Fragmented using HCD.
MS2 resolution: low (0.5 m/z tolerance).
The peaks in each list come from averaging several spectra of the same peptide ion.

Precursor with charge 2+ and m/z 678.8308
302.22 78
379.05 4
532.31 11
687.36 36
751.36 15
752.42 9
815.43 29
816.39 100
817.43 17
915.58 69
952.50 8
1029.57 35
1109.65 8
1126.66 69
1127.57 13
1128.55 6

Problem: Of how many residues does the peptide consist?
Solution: Length: 11 residues.

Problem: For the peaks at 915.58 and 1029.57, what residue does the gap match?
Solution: The difference is 113.99, which corresponds to asparagine (N), residue mass 114.04.

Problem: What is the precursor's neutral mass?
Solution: Applying (m/z − 1.00728) × 2 yields 1355.647 Da.

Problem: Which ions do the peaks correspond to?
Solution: 687.36 is y5, 816.39 is y6 +E, 915.58 is y7 +V, 1029.57 is y8 +N, 1126.66 is y9 +P, 1109.65 is y9-NH3, 817.43 is y6 13C, 1127.57 is y9 13C

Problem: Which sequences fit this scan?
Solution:
  ETPNVEEVFHR (confidence 0.99)